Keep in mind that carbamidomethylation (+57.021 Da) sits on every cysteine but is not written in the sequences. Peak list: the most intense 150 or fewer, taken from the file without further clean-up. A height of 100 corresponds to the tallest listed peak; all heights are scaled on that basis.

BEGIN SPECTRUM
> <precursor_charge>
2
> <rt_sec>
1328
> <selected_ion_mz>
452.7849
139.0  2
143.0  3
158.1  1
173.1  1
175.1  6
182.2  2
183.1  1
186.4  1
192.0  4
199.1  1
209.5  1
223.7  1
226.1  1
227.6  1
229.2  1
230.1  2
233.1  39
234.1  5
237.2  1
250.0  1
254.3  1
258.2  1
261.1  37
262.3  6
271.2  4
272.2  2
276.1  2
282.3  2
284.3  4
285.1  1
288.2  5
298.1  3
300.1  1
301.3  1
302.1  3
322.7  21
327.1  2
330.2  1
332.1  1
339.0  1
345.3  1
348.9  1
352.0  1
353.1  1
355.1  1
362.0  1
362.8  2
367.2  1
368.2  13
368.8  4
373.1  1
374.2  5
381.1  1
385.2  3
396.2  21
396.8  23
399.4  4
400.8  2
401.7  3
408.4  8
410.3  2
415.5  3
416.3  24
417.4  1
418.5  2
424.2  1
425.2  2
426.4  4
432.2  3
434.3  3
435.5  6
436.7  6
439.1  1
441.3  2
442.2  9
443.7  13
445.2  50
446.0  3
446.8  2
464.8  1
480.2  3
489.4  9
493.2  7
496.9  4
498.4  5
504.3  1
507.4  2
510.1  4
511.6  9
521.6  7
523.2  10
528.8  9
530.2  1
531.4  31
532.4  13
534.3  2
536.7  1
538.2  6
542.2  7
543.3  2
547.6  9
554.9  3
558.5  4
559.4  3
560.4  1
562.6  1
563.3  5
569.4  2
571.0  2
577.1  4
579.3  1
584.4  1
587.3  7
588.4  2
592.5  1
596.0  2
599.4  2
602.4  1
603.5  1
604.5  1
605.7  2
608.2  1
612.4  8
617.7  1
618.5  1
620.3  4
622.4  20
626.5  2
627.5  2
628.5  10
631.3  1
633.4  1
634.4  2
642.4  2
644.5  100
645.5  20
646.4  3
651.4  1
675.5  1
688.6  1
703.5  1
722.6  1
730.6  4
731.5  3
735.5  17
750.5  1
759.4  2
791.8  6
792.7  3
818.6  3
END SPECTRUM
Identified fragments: y1 at 175.1, y2 at 288.2, y3 at 416.3, y4 at 531.4, y5 at 644.5, y5 2+ at 322.7, b2 at 261.1, b3 at 374.2, b4 at 489.4, b6 at 730.6, y3-NH3 at 399.4, b5-H2O at 599.4, a2 at 233.1, precursor-H2O 2+ at 443.7, y3 iso1 at 417.4, y4 iso1 at 532.4, y5 iso1 at 645.5
Sequence: LFLDKIR
Chance of being right: 0.99
Modified residues: none; Formula: C43H73N11O10; Backbone bonds with an ion: 5 of 6; Neutral mass: 903.555 Da

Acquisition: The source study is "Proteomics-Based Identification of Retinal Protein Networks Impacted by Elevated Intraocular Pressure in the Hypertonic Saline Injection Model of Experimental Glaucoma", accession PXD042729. Source species: Rattus norvegicus. Sample conditions: strain: Brown Norway; material: retina. Proteolytic enzyme: trypsin. The mass spectrometer used for acquisition was LTQ Orbitrap Velos. Fragment m/z values are accurate only to about 0.5.